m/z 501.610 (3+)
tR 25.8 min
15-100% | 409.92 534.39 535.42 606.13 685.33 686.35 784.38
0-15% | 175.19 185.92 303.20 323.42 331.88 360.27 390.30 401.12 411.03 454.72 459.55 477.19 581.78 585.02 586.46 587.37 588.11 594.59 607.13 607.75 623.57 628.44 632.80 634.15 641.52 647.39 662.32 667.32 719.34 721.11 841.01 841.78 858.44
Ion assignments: 175.19 is y1 +R; 303.20 is y2 +Q; 390.30 is y3 +S; 477.19 is y4 +S; 534.39 is y5 +G; 662.32 is y6 +K; 331.88 is y6²⁺; 719.34 is y7 +G; 360.27 is y7²⁺; 409.92 is y8²⁺ +V; 685.33 is b6; 784.38 is b7 +V; 667.32 is b6-H2O; 535.42 is y5+i; 686.35 is b6+i
Call: (cam)-TRLAADVGKGSSQR
Chance of being right: 65%
Measured neutral mass: 1501.808 Da

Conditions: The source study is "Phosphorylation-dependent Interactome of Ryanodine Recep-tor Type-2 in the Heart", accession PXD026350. The specimen is from Mus musculus. Sample conditions: material: heart ventricle lysate. Digestion of the proteins employed trypsin. How were the spectra acquired? On LTQ Orbitrap Discovery, using CID. MS2 resolution: low (0.5 m/z tolerance).